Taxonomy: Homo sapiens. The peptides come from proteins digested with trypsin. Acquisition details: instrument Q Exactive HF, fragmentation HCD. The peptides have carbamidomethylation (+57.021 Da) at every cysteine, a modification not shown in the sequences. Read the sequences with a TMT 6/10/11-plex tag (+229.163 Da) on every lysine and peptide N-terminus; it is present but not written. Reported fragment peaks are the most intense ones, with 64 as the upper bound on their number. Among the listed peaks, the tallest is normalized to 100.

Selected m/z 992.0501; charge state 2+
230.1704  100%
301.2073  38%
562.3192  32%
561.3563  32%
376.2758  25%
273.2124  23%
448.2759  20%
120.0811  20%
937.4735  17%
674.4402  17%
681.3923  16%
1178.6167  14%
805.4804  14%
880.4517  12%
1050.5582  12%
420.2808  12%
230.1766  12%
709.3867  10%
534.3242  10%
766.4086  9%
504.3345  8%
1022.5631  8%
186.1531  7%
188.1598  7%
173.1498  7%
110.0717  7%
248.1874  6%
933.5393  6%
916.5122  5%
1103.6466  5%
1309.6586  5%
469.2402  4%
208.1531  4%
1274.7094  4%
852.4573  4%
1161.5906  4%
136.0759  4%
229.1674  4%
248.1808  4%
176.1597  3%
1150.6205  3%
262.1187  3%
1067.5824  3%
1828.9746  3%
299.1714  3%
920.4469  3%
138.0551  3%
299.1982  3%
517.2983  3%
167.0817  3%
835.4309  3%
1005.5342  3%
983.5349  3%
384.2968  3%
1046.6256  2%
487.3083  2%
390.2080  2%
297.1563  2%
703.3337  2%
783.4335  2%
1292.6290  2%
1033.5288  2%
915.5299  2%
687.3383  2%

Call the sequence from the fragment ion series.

Precursor m/z = 992.0501, charge = 2+, neutral mass = 1982.086 Da.

With water plus a proton (19.018) as the starting point, the y ladder from the C-terminus reads:
y1 376.2758: +357.2580 = K(+229.16)
y2 504.3345: +128.0587 = Q
y3 561.3563: +57.0218 = G
y4 674.4402: +113.0839 = L/I
y5 805.4804: +131.0402 = M
y6 933.5393: +128.0589 = Q
y7 1046.6256: +113.0863 = L/I
y8 1103.6466: +57.0210 = G
y10 1274.7094: +171.0628 = a gap that could be G + N
Final y -> MH+: 708.38 = a stretch of undetermined residues

b ions, from the N-terminus, starting at a proton (1.007):
b1 301.2073: +300.2000 = A with the terminal +229.16
b2 448.2759: +147.0686 = F
b3 562.3192: +114.0433 = N
b4 709.3867: +147.0675 = F
b5 766.4086: +57.0219 = G
b6 880.4517: +114.0431 = N
b7 937.4735: +57.0218 = G
b8 1050.5582: +113.0847 = L/I
b9 1178.6167: +128.0585 = Q
b10 1309.6586: +131.0419 = M

Match: AFNFGNGLQMLGQK, calculated mass 1982.081 Da. Note that the steps do not separate L from I.

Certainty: very high
Fragment ions: 376.28 -> y1+, 504.33 -> y2+, 561.36 -> y3+, 674.44 -> y4+, 805.48 -> y5+, 933.54 -> y6+, 1046.63 -> y7+, 1103.65 -> y8+, 1274.71 -> y10+, 301.21 -> b1+, 448.28 -> b2+, 562.32 -> b3+, 709.39 -> b4+, 766.41 -> b5+, 880.45 -> b6+, 937.47 -> b7+, 1050.56 -> b8+, 1178.62 -> b9+, 1309.66 -> b10+, 487.31 -> y2-NH3+, 916.51 -> y6-NH3+, 920.45 -> b7-NH3+, 1033.53 -> b8-NH3+, 1161.59 -> b9-NH3+, 1292.63 -> b10-NH3+, 273.21 -> a1+, 420.28 -> a2+, 534.32 -> a3+, 681.39 -> a4+, 852.46 -> a6+, 1022.56 -> a8+, 1150.62 -> a9+, 983.53 -> parent-NH3++, 262.12 -> FN internal, 299.17 -> GLQ internal, 120.08 -> F immonium, 230.17 -> whole tag